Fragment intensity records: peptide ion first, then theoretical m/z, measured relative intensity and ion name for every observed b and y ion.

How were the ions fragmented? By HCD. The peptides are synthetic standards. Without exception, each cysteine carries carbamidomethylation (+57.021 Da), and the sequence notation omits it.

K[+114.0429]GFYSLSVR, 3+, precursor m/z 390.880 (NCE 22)
<pre>
175.119,6 y1
181.113,3 y3 2+
237.655,6 y4 2+
274.187,9 y2
281.171,3 y5 2+
300.167,8 b2
349.169,3 b5 2+
361.219,100 y3
362.703,5 y6 2+
447.235,37 b3
449.227,1 b7 2+
474.303,38 y4
561.336,43 y5
610.298,20 b4
697.330,31 b5
724.399,7 y6
810.414,3 b6
</pre>

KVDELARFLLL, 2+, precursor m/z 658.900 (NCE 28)
<pre>
132.102,4 y1
228.171,12 b2
245.186,16 y2
343.198,11 b3
406.735,1 b7 2+
472.240,3 b4
480.269,7 b8 2+
505.338,1 y4
536.811,57 b9 2+
585.324,8 b5
593.353,100 b10 2+
656.361,3 b6
661.440,6 y5
732.477,15 y6
812.462,4 b7
845.561,10 y7
959.531,4 b8
974.603,13 y8
1072.615,13 b9
1089.630,48 y9
1185.699,4 b10
1188.699,23 y10
</pre>

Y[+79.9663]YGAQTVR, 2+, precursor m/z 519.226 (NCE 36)
<pre>
175.119,13 y1
274.187,4 y2
375.235,9 y3
407.100,8 b2
464.122,3 b3
503.294,13 y4
574.331,11 y5
631.352,100 y6
794.416,11 y7
</pre>

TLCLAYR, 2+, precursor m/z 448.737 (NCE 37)
<pre>
175.119,32 y1
215.139,11 b2
338.182,10 y2
375.170,3 b3
409.219,35 y3
522.303,39 y4
682.334,100 y5
795.418,5 y6
</pre>

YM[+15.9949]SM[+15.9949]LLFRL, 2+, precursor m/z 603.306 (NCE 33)
<pre>
288.203,15 y2
311.106,28 b2
398.138,7 b3
404.741,2 y6 2+
435.271,32 y3
448.257,2 y7 2+
521.775,4 y8 2+
537.759,3 b8 2+
545.173,3 b4
548.355,38 y4
658.258,2 b5
661.440,35 y5
808.475,16 y6
895.507,100 y7
1042.542,9 y8
</pre>

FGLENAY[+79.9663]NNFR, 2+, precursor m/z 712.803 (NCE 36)
<pre>
175.119,43 y1
205.097,54 b2
318.181,19 b3
322.187,19 y2
432.674,4 y6 2+
436.230,17 y3
447.224,11 b4
550.273,39 y4
793.303,73 y5
864.340,71 y6
978.383,100 y7
1107.426,31 y8
1220.510,4 y9
1277.531,12 y10
</pre>

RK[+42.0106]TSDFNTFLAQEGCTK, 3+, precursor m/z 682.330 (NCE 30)
<pre>
147.113,11 y1
248.160,9 y2
327.214,1 b2
361.661,4 y6 2+
389.198,1 b6 2+
397.179,5 y7 2+
408.191,8 y3
428.262,4 b3
446.220,7 b7 2+
453.721,3 y8 2+
465.213,35 y4
496.743,49 b8 2+
515.294,4 b4
570.278,4 b9 2+
594.255,34 y5
626.820,4 b10 2+
630.321,42 b5
662.338,4 b11 2+
722.314,30 y6
777.389,30 b6
793.351,100 y7
891.432,31 b7
906.435,67 y8
992.480,34 b8
1053.503,19 y9
1139.548,24 b9
1154.551,5 y10
1252.632,2 b10
1323.669,3 b11
</pre>

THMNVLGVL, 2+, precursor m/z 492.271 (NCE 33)
<pre>
132.102,91 y1
231.170,12 y2
239.114,25 b2
370.154,19 b3
484.197,36 b4
583.266,72 b5
696.350,18 b6
753.371,100 b7
852.440,15 b8
</pre>

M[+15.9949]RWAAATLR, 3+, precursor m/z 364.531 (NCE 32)
<pre>
175.119,76 y1
195.129,2 y3 2+
245.615,5 b3 2+
281.134,4 b4 2+
288.203,31 y2
304.144,21 b2
389.251,74 y3
460.288,100 y4
472.775,3 y8 2+
490.223,24 b3
531.325,47 y5
561.260,59 b4
602.362,7 y6
632.297,19 b5
</pre>

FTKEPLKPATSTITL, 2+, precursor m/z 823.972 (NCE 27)
<pre>
132.102,4 y1
233.150,76 y2
249.123,19 b2
346.234,7 y3
377.218,26 b3
447.281,2 y4
506.261,100 b4
534.313,2 y5
557.319,3 b10 2+
600.835,4 b11 2+
603.314,3 b5
635.361,3 y6
651.359,54 b12 2+
699.914,12 y13 2+
707.901,62 b13 2+
716.398,21 b6
750.438,4 y14 2+
758.424,54 b14 2+
803.451,32 y8
844.493,30 b7
931.546,8 y9
1012.583,9 b9
1044.630,3 y10
1113.630,8 b10
1141.683,62 y11
1200.662,9 b11
1270.725,14 y12
1301.710,22 b12
1398.820,4 y13
1414.794,33 b13
</pre>

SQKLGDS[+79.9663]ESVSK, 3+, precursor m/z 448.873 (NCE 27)
<pre>
147.113,27 y1
216.098,30 b2
234.145,32 y2
315.166,5 b6 2+
333.213,10 y3
420.245,36 y4
444.671,3 y8 2+
457.277,6 b4
501.213,7 y9 2+
514.298,6 b5
549.288,9 y5
565.260,100 y10 2+
716.286,7 y6
888.335,15 y8
1001.419,8 y9
</pre>